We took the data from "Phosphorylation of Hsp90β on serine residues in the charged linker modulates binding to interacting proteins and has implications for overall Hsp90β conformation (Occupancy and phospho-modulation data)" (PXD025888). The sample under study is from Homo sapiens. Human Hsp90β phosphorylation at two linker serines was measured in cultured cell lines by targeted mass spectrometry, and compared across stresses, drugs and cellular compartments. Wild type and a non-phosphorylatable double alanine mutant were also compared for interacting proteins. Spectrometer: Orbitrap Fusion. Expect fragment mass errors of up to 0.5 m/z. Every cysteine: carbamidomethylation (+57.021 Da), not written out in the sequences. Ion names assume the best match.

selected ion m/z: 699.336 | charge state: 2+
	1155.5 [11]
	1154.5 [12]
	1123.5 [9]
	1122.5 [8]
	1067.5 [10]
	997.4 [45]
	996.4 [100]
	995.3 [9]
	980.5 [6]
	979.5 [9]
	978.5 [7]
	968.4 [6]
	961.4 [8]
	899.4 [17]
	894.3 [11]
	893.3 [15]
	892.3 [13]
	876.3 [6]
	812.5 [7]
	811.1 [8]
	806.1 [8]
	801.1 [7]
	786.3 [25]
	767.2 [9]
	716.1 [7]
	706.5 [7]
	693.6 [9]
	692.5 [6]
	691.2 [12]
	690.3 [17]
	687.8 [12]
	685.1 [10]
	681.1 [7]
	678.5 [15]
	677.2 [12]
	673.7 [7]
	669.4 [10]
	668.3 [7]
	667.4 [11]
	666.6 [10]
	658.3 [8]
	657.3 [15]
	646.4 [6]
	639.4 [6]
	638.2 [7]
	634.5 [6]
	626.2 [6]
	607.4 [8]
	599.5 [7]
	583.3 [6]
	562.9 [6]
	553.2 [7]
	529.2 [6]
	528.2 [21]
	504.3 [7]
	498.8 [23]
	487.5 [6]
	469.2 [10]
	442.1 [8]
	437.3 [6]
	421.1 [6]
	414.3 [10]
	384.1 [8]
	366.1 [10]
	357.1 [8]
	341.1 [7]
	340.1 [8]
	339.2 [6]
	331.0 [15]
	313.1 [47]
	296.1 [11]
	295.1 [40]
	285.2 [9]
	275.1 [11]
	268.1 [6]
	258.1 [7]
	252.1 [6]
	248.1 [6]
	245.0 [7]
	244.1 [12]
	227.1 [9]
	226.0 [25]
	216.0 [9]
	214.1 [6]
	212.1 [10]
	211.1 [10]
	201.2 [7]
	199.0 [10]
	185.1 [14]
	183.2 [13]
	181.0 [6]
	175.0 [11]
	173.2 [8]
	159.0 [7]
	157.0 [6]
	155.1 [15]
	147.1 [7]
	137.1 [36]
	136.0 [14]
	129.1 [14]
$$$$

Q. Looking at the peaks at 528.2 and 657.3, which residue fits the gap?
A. A residue mass of 129.0, that of glutamate (E), matches the observed gap of 129.1.

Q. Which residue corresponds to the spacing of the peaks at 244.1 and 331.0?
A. Observed 86.9, residue mass 87.0, matched to serine (S).

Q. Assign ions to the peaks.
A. 137.1 y1-H2O | 155.1 y1 | 212.1 y2 | 216.0 a2 | 226.0 b2-H2O | 244.1 b2 | 295.1 y3-H2O | 313.1 y3 | 331.0 b3 | 384.1 b4-H2O | 414.3 y4 | 498.8 y9++ | 528.2 y5 | 529.2 y5 M+1 | 657.3 y6 | 658.3 y6 M+1 | 690.3 prec-H2O++ | 786.3 y7 | 899.4 y8 | 978.5 y9-H2O | 979.5 y9-NH3 | 980.5 y9-NH3 M+1 | 996.4 y9 | 997.4 y9 M+1 | 1067.5 y10 or b10-H2O | 1154.5 y11 | 1155.5 y11 M+1

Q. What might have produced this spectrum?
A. ENSAPLEENTTGK(+8)
Confidence: 99%
Other possibilities: none found